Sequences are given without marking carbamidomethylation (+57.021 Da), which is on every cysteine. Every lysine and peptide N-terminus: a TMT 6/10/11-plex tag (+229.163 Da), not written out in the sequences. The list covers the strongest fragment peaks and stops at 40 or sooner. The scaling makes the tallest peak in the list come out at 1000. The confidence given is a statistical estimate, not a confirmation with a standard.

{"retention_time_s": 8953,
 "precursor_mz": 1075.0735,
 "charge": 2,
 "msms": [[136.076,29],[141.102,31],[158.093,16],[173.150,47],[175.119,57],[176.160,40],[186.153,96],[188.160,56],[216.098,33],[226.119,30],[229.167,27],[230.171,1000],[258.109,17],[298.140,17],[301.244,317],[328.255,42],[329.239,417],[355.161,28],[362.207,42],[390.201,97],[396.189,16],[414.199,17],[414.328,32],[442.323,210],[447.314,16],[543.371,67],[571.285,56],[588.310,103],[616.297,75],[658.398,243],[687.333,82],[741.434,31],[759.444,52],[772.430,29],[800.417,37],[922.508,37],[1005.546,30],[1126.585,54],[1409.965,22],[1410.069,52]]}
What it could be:
#1 VLTDTYTPAGEALPTNTR, 99%
Molecular formula: C91[13C]4H154N23[15N]O32
Calculated mass: 2148.1266 Da
Precursor error: +2.7 ppm
Intensity explained: 81%
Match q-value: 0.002
Source protein: glutamine synthetase (EHUX00137_LOCUS39436, A0A7S3X109)
Residues: 122-139
Organism: Emiliania huxleyi
Observed mass: 2148.132 Da
Termini: one end was not made by the enzyme
Assignments:
y1 175.119
y5 588.310
y7 772.430
y11 1126.585
b1 329.239
b2 442.323
b3 543.371
b4 658.398
b5 759.444
b6 922.508
y1-NH3 158.093
y5-NH3 571.285
y13-NH3++ 687.333
b5-H2O 741.434
b7-H2O 1005.546
a1 301.244
a2 414.328
internal TN 216.098
internal PAG 226.119
internal AGE 258.109
internal PAGE 355.161
internal PTNT 414.199
imm Y 136.076
cleaved tag 230.171

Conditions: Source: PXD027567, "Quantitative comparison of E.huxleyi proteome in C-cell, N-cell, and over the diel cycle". Sample species: Emiliania huxleyi. Digestion protease: trypsin. Mass spectrometer: Q Exactive HF. Fragmentation method: HCD.